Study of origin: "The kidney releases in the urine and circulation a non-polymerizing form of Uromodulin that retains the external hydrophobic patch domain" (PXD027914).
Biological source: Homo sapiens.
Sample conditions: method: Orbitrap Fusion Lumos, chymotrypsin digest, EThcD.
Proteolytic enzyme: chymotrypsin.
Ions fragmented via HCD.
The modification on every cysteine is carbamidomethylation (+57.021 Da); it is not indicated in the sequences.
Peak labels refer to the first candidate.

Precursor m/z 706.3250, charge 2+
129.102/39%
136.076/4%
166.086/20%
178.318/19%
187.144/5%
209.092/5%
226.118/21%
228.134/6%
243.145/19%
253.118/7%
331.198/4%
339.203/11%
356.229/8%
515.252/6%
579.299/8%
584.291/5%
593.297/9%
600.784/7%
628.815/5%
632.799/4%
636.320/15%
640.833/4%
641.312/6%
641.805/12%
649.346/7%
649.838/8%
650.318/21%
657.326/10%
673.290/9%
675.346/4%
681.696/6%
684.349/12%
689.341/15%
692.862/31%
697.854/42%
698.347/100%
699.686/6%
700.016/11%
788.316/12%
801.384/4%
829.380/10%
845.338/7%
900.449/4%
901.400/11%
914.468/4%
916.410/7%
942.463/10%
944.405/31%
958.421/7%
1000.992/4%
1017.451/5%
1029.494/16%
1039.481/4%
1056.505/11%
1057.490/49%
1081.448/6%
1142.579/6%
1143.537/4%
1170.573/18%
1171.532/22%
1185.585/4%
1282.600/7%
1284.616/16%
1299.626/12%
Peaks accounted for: y1 at 166.086, y2 at 253.118, b3 at 331.198, b8 at 900.449, y10-64 at 1017.451, y10 at 1081.448
Hits:
1) KTTPPM(+15.99)LDSDGSF - fairly confident
Modified residues: oxidation on M6; Mass error: +1.2 ppm; Explained intensity: 6%; Backbone bonds with an ion: 4 of 12; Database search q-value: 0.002; Species: Homo sapiens